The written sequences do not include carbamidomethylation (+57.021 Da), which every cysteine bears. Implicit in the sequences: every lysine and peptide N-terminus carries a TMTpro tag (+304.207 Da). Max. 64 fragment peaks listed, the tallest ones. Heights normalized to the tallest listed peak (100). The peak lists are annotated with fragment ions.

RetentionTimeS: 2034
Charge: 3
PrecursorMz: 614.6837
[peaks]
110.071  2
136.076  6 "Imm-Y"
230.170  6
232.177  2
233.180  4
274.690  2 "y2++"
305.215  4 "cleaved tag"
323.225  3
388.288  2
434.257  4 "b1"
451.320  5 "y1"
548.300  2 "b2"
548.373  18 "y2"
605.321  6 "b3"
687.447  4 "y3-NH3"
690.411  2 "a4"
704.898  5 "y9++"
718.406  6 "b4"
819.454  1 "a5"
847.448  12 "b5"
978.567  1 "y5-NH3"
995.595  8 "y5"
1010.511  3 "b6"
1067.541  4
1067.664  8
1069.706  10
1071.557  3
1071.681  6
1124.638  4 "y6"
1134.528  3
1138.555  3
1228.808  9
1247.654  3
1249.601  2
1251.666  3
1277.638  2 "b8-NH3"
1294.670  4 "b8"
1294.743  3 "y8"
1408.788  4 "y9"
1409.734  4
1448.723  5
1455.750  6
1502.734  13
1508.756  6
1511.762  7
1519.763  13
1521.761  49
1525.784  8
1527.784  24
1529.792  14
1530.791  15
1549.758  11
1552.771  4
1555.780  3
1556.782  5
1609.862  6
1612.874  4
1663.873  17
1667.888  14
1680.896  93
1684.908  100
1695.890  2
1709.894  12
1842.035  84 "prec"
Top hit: ENGLEYQRPK [probable]
Mods: only the fixed ones
Chemical formula: C69[13C]14H134N18[15N]4O24
Calculated monoisotopic mass: 1841.0292 Da
Matched intensity: 27%
Cleavages seen: 8 of 9
Protein's organism: Rattus norvegicus
Residues the ladder does not order: Q7-R8

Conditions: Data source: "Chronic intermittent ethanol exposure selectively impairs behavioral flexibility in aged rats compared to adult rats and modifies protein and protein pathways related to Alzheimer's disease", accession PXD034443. The sample analysed here came from Rattus norvegicus. Sample details: material: hippocampus; time: aged (70 weeks old at start); tmt mix: ethanol gavage and water gavage rats; fraction: 23. enzyme=trypsin. Data were collected on Q Exactive HF.